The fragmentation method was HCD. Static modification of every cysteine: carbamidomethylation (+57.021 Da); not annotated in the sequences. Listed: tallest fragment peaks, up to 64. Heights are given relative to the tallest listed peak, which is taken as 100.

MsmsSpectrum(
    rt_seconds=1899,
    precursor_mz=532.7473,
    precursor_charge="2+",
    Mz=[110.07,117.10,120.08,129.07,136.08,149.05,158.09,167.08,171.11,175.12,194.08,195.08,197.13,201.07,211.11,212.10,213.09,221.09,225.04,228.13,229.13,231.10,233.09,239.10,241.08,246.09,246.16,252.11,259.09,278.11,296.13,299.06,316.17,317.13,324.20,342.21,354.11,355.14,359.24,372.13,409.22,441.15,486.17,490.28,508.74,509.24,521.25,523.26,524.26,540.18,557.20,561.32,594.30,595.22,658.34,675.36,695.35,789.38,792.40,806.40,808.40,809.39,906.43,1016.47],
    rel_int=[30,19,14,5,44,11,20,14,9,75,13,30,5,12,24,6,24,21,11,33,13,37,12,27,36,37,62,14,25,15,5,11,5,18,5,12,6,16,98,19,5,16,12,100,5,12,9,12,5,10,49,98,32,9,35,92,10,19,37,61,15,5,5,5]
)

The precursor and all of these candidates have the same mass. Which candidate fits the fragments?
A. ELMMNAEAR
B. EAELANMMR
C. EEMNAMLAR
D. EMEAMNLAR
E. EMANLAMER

EEMNAMLAR, listed as C. Matches (b and y ions) = 2 for A, 1 for B, 8 for C, 4 for D and 1 for E.

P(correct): 99%
Annotated peaks:
158.09 → y_1-17
175.12 → y_1
229.13 → y_2-17
231.10 → a_2
241.08 → b_2-18
246.09 → MN internal
246.16 → y_2
259.09 → b_2
316.17 → AML internal
317.13 → MNA internal
342.21 → y_3-17
359.24 → y_3
372.13 → b_3-18
486.17 → b_4-18
490.28 → y_4
557.20 → b_5-18
561.32 → y_5
658.34 → y_6-17
675.36 → y_6
789.38 → y_7-17
806.40 → y_7